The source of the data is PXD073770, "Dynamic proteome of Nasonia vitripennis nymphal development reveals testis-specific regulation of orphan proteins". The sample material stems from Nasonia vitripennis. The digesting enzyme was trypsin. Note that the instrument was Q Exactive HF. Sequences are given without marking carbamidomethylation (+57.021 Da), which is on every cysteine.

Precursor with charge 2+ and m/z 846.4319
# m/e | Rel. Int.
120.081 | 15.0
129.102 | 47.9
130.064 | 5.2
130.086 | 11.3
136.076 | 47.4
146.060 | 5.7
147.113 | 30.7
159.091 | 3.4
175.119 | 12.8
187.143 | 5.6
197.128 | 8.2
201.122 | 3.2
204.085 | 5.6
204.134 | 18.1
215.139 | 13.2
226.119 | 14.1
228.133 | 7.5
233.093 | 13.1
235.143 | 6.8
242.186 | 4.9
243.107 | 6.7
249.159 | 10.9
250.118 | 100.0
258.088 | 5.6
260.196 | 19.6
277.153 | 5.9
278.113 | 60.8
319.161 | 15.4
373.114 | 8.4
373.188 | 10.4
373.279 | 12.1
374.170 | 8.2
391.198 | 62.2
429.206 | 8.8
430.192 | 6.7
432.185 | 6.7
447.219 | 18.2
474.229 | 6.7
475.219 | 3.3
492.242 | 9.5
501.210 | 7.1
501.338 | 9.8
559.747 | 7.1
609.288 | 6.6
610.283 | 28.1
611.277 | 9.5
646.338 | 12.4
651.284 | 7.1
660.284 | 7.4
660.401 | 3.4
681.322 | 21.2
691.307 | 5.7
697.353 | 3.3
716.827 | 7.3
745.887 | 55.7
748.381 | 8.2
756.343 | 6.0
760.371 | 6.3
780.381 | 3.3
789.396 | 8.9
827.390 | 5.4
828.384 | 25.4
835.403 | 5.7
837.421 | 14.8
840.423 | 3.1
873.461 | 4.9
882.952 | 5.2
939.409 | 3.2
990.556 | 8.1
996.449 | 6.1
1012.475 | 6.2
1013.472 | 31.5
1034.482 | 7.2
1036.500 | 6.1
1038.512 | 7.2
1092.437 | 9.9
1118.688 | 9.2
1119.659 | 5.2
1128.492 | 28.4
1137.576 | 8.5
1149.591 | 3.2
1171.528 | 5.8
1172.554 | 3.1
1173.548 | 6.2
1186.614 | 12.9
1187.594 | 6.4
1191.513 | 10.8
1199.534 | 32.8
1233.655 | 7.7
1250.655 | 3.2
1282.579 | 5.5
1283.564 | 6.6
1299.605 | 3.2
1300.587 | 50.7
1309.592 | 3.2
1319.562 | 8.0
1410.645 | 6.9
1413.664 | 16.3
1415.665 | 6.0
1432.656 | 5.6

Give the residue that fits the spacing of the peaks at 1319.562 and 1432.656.
A gap of 113.094 fits leucine or isoleucine (L/I), residue mass 113.084.

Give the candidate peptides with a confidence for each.
  GGSPCDKENFVQLLK (confidence 90%)

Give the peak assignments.
745.887: y12++
129.102: y1-H2O+
147.113: y1+
260.196: y2+
120.081: imm(F)
837.421: parent-H2O++
373.279: y3+
130.086: y1-NH3+
1191.513: b11+
1092.437: b10+
501.338: y4+
789.396: y13++
990.556: y8+
1319.562: b12+
660.284: b12++
716.827: b13++
651.284: b12-H2O++
1432.656: b13+
242.186: y2-H2O+
697.353: y11++